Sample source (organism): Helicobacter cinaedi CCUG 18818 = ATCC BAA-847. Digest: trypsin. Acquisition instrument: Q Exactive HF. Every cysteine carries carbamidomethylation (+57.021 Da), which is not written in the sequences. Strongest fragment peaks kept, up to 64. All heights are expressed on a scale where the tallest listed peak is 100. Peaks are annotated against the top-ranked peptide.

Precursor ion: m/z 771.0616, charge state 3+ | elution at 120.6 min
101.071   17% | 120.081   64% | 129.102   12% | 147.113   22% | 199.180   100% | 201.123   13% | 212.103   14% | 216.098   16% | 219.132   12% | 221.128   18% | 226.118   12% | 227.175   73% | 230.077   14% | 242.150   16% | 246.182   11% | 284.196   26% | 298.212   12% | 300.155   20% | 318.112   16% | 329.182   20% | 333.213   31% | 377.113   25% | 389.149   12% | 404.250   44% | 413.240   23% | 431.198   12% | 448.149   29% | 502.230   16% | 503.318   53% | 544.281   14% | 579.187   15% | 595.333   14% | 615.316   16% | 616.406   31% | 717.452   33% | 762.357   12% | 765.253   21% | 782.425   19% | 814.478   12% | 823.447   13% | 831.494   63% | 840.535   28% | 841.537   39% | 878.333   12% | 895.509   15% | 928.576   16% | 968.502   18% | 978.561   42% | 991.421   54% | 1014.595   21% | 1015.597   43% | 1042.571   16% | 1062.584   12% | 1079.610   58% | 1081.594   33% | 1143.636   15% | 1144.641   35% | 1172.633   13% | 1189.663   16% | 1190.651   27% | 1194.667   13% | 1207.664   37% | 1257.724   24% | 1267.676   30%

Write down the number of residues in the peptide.
21 amino acid residues.

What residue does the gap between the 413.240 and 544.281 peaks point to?
The separation is 131.041, consistent with methionine (M) at residue mass 131.040.

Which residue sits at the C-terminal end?
That is lysine (K).

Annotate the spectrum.
| m/z | ion |
|---|---|
| 147.113 | y1 +K |
| 246.182 | y2 +V |
| 333.213 | y3 +S |
| 404.250 | y4 +A |
| 503.318 | y5 +V |
| 616.406 | y6 +I |
| 717.452 | y7 +T |
| 831.494 | y8 +N |
| 978.561 | y9 +F |
| 1079.610 | y10 +T |
| 1207.664 | y11 +Q |
| 227.175 | b2 +IL |
| 298.212 | b3 +A |
| 413.240 | b4 +D |
| 544.281 | b5 +M |
| 615.316 | b6 +A |
| 762.357 | b7 +M[Oxidation] |
| 991.421 | b9 +ND |
| 129.102 | y1-H2O |
| 1062.584 | y10-NH3 |
| 1189.663 | y11-H2O |
| 1190.651 | y11-NH3 |
| 595.333 | y11-H2O^2 |
| 199.180 | a2 |
| 216.098 | int(NT) |
| 230.077 | int(ND) |
| 242.150 | int(IQ) |
| 284.196 | int(IVA) |
| 300.155 | int(LAD) |
| 318.112 | int(ADM) |
| 329.182 | int(NTI) |
| 377.113 | int(M[Oxidation]ND) |
| 389.149 | int(ADMA) |
| 431.198 | int(LADM) |
| 448.149 | int(AM[Oxidation]ND) |
| 101.071 | Imm-Q |
| 120.081 | Imm-F |

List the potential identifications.
ILADMAM[Oxidation]NDIQTFNTIVASVK
P(correct): 98%

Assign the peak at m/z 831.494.
m/z 831.494 represents y8, namely the last 8 residues (NTIVASVK), charge 1+.

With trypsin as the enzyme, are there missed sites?
No missed cleavages.

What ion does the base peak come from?
You are looking at a2 at m/z 199.180, which corresponds to the first 2 residues (IL), charge 1+, minus CO.